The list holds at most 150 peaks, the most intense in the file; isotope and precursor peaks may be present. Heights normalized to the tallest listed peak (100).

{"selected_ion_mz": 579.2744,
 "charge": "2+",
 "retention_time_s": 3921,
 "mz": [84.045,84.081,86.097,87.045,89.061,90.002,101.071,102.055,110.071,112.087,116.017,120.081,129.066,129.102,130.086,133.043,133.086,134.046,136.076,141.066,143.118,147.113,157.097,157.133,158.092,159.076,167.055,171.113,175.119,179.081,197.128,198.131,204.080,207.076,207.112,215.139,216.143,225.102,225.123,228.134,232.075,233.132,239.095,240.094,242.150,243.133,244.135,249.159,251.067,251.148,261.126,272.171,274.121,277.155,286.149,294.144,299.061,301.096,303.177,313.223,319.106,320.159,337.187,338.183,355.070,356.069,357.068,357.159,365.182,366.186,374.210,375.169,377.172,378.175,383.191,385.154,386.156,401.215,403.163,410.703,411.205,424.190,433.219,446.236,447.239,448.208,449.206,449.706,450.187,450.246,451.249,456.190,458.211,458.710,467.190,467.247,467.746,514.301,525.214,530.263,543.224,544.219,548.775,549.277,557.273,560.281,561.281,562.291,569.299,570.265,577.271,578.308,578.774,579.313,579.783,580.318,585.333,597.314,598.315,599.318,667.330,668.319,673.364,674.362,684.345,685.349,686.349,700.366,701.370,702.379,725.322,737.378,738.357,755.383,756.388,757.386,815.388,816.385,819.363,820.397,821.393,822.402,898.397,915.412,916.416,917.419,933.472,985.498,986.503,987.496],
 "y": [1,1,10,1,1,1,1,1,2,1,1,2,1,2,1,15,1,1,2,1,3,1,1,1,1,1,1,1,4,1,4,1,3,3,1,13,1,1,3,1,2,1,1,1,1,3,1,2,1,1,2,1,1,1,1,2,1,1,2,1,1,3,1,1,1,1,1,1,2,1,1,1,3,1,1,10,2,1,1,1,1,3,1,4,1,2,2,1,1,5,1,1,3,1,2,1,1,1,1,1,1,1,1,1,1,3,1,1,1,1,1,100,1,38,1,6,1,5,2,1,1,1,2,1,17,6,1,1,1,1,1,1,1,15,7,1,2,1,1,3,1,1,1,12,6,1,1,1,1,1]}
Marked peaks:
* 175.119 = y1
* 303.177 = y2
* 450.246 = y3
* 597.314 = y4
* 684.345 = y5
* 755.383 = y6
* 915.412 = y7
* 458.211 = y7^2
* 243.133 = b2
* 403.163 = b3
* 158.092 = y1-NH3
* 286.149 = y2-NH3
* 433.219 = y3-NH3
* 737.378 = y6-H2O
* 738.357 = y6-NH3
* 449.206 = y7-H2O^2
* 225.123 = b2-H2O
* 385.154 = b3-H2O
* 456.190 = b4-H2O
* 543.224 = b5-H2O
* 102.055 = a1
* 215.139 = a2
* 375.169 = a3
* 570.265 = parent-H2O^2
* 141.066 = int(AS-H2O)
* 159.076 = int(AS)
* 204.080 = int(C[+57.0215]A-CO)
* 232.075 = int(C[+57.0215]A)
* 274.121 = int(LC[+57.0215])
* 301.096 = int(C[+57.0215]AS-H2O)
* 319.106 = int(C[+57.0215]AS)
* 84.045 = imm. E-H2O
* 86.097 = imm. L/I
* 101.071 = imm. Q
* 112.087 = imm. R-NH3
* 120.081 = imm. F
* 133.043 = imm. C(cam)
* 134.046 = imm. C(cam) 13C
* 216.143 = a2 13C
* 244.135 = b2 13C
* 386.156 = b3-H2O 13C
* 449.706 = y7-H2O^2 13C
* 451.249 = y3 13C
* 458.710 = y7^2 13C
* 598.315 = y4 13C
* 599.318 = y4 13C2
* 685.349 = y5 13C
* 686.349 = y5 13C2
* 756.388 = y6 13C
* 757.386 = y6 13C2
* 916.416 = y7 13C
* 917.419 = y7 13C2
Likeliest peptide: ELC[+57.0215]ASFFQR (high)
PTMs: carbamidomethylation on C3 | Elemental formula: C51H76N14O15S | Monoisotopic mass: 1156.5335 Da | Error: +0.6 ppm | Share of listed intensity explained: 41% | Cleavages seen: 7 of 8 | Protein: Structure-specific endonuclease subunit SLX4 (SLX4, Q8IY92) | Location: 53-61 | Precursor neutral mass: 1156.534 Da | Order not shown by the fragments: E1-L2

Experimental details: Material from Homo sapiens was analysed. The digest was prepared with trypsin. Method used for fragmentation: HCD.